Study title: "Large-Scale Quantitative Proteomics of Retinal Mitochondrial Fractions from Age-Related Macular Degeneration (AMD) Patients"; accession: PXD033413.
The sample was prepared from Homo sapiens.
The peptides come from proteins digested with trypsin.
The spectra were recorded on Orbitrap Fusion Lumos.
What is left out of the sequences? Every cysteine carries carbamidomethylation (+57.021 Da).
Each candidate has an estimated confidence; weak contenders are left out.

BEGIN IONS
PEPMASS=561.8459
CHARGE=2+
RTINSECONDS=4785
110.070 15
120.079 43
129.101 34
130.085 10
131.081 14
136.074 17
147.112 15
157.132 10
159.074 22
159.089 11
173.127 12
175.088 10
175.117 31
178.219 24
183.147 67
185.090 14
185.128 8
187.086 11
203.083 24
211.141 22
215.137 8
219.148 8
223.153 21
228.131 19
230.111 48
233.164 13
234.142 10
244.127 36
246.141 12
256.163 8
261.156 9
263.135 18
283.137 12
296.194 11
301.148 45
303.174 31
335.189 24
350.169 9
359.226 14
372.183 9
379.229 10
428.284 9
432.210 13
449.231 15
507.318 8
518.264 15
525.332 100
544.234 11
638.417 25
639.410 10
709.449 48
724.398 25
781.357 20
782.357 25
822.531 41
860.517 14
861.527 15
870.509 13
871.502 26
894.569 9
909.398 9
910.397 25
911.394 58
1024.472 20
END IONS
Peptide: SAAAIALPPIAK - 99%
Modified residues: none | Elemental formula: C52H91N13O14 | Monoisotopic mass: 1121.6808 Da | Precursor neutral mass: 1121.677 Da | Order not fixed by the main ion series: S1-A2, P9-A11
Ion assignments: [(129.101, "y1-H2O"), (130.085, "y1-NH3"), (131.081, "a2"), (147.112, "y1"), (159.074, "b2"), (230.111, "b3"), (256.163, "int AAI"), (283.137, "b4-H2O"), (301.148, "b4"), (379.229, "int ALPP"), (428.284, "y4"), (525.332, "y5"), (638.417, "y6"), (709.449, "y7"), (822.531, "y8")]